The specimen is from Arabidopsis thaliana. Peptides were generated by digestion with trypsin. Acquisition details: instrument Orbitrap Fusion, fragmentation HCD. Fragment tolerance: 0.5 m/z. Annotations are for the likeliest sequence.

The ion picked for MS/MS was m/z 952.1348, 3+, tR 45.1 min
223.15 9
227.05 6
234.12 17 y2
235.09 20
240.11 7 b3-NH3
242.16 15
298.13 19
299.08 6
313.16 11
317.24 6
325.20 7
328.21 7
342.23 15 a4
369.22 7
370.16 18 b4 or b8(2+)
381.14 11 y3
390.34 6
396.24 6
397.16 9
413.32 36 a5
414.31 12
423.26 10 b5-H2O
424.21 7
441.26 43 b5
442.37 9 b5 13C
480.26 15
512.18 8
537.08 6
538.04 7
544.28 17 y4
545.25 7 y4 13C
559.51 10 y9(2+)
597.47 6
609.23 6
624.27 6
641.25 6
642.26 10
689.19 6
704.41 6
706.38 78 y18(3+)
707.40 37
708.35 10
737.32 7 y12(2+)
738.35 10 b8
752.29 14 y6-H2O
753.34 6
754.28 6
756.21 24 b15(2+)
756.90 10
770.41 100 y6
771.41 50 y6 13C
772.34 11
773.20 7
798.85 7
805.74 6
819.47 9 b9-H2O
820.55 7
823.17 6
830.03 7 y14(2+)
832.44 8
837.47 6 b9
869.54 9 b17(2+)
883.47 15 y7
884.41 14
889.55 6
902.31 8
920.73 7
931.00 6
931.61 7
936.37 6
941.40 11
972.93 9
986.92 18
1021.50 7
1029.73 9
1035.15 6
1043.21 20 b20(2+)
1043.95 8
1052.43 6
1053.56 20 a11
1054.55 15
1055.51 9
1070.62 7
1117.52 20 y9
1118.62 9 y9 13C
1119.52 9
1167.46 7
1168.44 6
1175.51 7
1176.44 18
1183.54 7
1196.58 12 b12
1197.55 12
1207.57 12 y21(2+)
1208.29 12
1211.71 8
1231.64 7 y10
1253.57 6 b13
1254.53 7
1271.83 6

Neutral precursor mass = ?
The m/z less the proton mass (1.00728), all multiplied by 3, is 2853.383 Da.

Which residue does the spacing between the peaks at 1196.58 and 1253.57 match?
The difference is 56.99, which corresponds to glycine (G), residue mass 57.02.

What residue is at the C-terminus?
K = lysine.

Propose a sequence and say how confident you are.
#1 KAGLAPAEVDEDGKEINPHIPEYM(+15.99)SK (very strong, 99%)

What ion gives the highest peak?
m/z 770.41 represents y6, namely the last 6 residues (PEYMSK), charge 1+.